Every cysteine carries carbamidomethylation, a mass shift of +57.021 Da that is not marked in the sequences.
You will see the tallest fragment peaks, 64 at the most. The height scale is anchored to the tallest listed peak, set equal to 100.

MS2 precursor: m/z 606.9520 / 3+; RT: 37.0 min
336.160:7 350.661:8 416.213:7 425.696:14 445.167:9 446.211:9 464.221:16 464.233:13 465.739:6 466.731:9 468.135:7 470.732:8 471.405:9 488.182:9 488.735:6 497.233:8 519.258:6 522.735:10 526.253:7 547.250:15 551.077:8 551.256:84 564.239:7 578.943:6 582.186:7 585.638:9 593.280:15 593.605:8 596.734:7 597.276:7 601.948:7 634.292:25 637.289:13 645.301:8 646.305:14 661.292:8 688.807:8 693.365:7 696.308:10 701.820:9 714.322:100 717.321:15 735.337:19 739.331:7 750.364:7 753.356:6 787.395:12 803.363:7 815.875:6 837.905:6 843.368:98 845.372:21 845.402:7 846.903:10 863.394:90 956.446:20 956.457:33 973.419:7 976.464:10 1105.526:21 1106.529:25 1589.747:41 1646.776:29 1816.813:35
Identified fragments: 464.23 y4 | 551.26 y5 | 714.32 y6 | 843.37 y7 | 956.45 y8 | 593.28 y10^2+ | 446.21 b4 | 547.25 b5 | 634.29 b6 | 735.34 b7 | 863.39 b8 | 976.46 b9 | 488.74 b9^2+ | 1105.53 b10 | 696.31 y6-18 | 717.32 b7-18 | 845.37 b8-18 | 519.26 a5 | 1106.53 b10 13C
Likeliest peptide: KADMTSTQIEYSAMSR - secure
Mods: none | Chemical formula: C74H123N21O28S2 | Precursor error: +3.0 ppm | Explained intensity: 56% | Bond coverage: 9 of 15 | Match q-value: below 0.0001 | From protein: Lipoprotein (SAMN05444388_101765, A0A1M5H9Y4) | Protein positions: 22-37 | Observed mass: 1817.834 Da | Stretches of unproven order: K1-M4, A13-R16

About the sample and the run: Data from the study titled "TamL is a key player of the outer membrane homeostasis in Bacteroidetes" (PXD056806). Source organism: Flavobacterium johnsoniae. Recorded for this sample: medium: CYE medium. The proteins had been digested by trypsin. MS/MS acquired on timsTOF Pro.